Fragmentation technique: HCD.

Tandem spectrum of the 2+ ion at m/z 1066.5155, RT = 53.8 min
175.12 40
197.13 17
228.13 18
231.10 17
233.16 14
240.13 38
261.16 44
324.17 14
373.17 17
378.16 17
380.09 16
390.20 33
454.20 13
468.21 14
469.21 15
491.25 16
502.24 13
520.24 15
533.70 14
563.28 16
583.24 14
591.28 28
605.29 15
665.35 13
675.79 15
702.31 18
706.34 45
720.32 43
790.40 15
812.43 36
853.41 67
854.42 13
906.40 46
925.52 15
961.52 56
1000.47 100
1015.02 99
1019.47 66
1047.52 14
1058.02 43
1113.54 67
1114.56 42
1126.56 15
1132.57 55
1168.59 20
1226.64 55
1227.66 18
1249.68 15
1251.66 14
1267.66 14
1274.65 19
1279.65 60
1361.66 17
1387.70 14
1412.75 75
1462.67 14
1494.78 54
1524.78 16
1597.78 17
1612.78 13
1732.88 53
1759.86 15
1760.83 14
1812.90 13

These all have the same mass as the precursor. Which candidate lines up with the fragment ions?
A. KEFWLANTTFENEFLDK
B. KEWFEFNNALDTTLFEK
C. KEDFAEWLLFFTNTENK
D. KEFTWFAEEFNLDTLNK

KEDFAEWLLFFTNTENK, choice C.

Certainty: near certain
Interpreted peaks: 261.16: y2, 390.20: y3, 491.25: y4, 605.29: y5, 706.34: y6, 853.41: y7, 1000.47: y8, 1113.54: y9, 1226.64: y10, 1412.75: y11, 1612.78: y13, 1759.86: y14, 373.17: b3, 520.24: b4, 591.28: b5, 720.32: b6, 906.40: b7, 1019.47: b8, 1132.57: b9, 1279.65: b10, 240.13: b2-H2O, 702.31: b6-H2O, 1114.56: b9-H2O, 563.28: a5, 1058.02: precursor-NH3^2+, 231.10: int TE